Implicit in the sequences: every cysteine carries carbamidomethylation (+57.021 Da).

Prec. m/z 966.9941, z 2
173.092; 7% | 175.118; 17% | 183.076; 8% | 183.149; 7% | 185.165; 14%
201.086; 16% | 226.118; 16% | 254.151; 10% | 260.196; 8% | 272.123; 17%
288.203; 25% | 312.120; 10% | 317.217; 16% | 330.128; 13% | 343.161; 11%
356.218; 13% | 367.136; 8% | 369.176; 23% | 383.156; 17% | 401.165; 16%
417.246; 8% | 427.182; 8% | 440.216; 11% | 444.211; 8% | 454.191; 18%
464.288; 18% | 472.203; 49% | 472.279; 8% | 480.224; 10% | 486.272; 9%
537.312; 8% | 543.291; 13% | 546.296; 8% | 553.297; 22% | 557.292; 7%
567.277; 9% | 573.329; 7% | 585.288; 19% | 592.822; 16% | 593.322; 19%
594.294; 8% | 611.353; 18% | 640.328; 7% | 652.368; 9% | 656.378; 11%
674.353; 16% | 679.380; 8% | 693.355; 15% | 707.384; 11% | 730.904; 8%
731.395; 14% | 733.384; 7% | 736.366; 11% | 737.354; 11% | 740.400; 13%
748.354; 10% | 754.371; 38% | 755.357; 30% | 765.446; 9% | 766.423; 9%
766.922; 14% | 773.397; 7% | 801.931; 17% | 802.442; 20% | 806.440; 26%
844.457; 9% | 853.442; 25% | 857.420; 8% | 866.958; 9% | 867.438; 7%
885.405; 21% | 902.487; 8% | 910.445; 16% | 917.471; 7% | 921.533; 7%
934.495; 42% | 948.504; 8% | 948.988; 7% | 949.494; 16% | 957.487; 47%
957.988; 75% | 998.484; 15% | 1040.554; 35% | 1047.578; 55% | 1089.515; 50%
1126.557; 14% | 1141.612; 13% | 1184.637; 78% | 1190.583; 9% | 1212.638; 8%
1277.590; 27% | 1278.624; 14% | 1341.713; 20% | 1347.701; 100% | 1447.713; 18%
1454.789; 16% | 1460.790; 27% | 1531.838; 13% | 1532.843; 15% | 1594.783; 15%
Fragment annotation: a_2 at 173.09, y_1 at 175.12, b_2-H2O at 183.08, b_2 at 201.09, int(AEA) at 272.12, y_2 at 288.20, b_3-H2O at 312.12, b_3 at 330.13, int(AEAA) at 343.16, b_4-H2O at 383.16, b_4 at 401.17, y_3 at 417.25, a_5 at 444.21, b_5-H2O at 454.19, b_5 at 472.20, y_4 at 546.30, a_6 at 557.29, b_6-H2O at 567.28, b_6 at 585.29, y_9²⁺ at 592.82, y_9²⁺ M+1 at 593.32, y_10²⁺ at 674.35, y_5 at 693.36, y_11²⁺ at 730.90, b_7 at 748.35, y_12²⁺ at 766.42, y_12²⁺ M+1 at 766.92, y_13²⁺ at 801.93, y_6 at 806.44, b_8 at 885.41, y_7-NH3 at 917.47, y_7 at 934.50, prec-H2O²⁺ at 957.49, prec-NH3²⁺ at 957.99, b_9 at 998.48, y_8 at 1047.58, b_10 at 1126.56, y_9 at 1184.64, y_10 at 1347.70, y_11 at 1460.79, y_12 at 1531.84, y_12 M+1 at 1532.84
Matches:
#1 EAEAAIYHLQLFEELR as its M+1 isotope (confidence 90%)
Backbone bonds with an ion: 14 of 15 | Precursor neutral mass: 1931.974 Da (M+1 peak)
Likely co-fragmented peptide: LPQFGISTPGSDLDMNIK (2+, m/z 966.99): y_2 at 260.20, b_4 at 486.27, b_5 at 543.29, b_6 at 656.38, b_8 at 844.46, y_10 at 1089.52, y_14 at 1447.71, y_15 at 1594.78

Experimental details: This sample is of Cricetulus griseus origin. The sample: strain: CHO-K1 (monoclonal antibody producing); material: cells; medium: SFM-II; treatment: temperature shift to 31 °C. The enzyme used for digestion was trypsin. MS instrument: Orbitrap Eclipse | fragmentation: HCD.